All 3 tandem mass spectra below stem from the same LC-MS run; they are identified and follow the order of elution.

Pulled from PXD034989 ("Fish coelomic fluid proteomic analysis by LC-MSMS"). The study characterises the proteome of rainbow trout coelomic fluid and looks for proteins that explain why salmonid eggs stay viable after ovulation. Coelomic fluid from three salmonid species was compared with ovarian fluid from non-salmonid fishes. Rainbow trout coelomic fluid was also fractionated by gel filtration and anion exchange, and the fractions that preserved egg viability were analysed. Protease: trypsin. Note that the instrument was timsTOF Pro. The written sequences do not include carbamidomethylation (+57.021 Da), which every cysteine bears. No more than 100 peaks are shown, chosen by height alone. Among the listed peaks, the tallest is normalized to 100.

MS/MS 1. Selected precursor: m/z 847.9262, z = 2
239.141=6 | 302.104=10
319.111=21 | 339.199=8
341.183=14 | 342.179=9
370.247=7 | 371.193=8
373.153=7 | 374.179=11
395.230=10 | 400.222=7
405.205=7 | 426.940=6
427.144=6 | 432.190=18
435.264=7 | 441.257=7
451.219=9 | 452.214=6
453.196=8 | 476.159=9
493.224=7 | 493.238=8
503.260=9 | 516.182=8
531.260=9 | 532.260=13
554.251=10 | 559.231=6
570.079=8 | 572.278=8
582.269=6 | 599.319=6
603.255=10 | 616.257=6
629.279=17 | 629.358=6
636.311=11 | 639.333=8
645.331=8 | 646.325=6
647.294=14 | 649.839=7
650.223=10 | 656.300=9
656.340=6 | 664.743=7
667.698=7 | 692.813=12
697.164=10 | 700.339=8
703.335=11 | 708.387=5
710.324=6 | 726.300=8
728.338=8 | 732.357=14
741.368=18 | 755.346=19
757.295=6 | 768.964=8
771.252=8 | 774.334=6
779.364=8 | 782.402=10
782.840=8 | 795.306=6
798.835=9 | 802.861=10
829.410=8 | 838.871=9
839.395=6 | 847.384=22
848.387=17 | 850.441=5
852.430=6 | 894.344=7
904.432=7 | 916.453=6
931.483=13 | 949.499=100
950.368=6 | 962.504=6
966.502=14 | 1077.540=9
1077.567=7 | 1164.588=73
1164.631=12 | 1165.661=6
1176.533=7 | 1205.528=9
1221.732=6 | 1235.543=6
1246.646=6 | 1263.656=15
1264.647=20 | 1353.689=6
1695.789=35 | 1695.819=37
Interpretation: TGCLVSQPAEFTVSAK
Conf.: strong
Fragment annotation: y9 at 949.499; y11 at 1164.588; b4 at 432.190; y12 at 1263.656; y9-18 at 931.483; b5 at 531.260; b7-18 at 728.338

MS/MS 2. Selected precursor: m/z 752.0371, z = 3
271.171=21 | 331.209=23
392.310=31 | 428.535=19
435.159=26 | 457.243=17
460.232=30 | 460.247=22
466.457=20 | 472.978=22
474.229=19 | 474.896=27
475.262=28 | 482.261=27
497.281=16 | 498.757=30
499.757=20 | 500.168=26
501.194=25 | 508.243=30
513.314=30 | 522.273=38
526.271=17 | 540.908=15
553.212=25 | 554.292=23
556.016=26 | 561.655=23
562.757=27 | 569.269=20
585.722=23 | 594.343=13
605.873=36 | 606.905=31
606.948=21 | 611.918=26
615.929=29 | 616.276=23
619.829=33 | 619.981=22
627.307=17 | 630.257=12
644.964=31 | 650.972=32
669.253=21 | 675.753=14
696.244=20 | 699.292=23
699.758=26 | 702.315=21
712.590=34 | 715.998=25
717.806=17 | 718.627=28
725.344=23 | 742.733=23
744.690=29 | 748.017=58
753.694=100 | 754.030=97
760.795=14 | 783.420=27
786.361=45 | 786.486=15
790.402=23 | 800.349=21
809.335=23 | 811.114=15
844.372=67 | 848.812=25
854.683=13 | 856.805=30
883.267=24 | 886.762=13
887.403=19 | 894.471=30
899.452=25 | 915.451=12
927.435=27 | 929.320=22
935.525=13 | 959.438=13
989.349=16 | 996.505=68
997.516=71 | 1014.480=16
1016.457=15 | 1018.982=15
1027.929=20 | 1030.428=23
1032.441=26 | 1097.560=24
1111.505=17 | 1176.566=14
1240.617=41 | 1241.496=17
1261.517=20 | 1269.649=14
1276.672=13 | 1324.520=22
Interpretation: LTNQEEELGPFPIYYPSEK
Conf.: strong
Fragment annotation: y8 isotope at 997.516; y8 at 996.505; b7 at 844.372; y6 at 786.361; y10 at 1240.617; y8^2 at 498.757; y7 at 899.452; y4 at 460.247; b5-17 at 569.269; b4 at 457.243; b10 at 1111.505; b9 at 1014.480

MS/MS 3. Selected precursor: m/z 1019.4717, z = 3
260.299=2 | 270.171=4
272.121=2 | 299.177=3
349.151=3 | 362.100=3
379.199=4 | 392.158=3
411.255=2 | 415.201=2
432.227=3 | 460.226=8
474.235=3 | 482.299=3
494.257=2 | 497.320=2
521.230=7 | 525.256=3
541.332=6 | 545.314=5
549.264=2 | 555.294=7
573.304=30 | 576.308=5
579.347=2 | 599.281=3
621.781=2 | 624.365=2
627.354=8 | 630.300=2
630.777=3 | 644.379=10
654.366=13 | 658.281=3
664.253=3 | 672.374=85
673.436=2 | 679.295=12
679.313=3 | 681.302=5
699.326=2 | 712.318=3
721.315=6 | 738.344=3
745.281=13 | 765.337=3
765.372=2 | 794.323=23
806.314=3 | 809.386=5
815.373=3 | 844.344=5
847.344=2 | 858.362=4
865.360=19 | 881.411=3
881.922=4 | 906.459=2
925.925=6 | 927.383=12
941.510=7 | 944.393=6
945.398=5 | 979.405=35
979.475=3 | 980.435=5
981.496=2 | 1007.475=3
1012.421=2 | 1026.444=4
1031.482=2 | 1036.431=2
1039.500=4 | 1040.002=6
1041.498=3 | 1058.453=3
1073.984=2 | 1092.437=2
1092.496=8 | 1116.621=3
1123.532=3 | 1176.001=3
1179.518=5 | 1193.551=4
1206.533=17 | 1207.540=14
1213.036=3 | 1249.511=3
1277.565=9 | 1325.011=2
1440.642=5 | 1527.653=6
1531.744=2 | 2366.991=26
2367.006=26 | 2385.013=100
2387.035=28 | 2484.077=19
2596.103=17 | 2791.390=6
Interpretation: MGTAVLVPTAGGDMDLSYANLNADGTCWR
Conf.: very strong
Fragment annotation: y22 at 2385.013; b7 at 672.374; y8 at 979.405; b6 at 573.304; y22-18 at 2367.006; y6 at 794.323; y23 at 2484.077; y7 at 865.360; y10 at 1206.533; y10 isotope at 1207.540; b7-18 at 654.366; y5 at 679.295; a7 at 644.379; y11 at 1277.565; y9 at 1092.496; b5 at 460.226; y3 at 521.230; b10 at 941.510; b6-18 at 555.294; y13 at 1527.653; a6 at 545.314; y12 at 1440.642; int DMD at 362.100; y11-17^2 at 630.777; a5 at 432.227; int YAN at 349.151; y19^2 at 1058.453; y7-18 at 847.344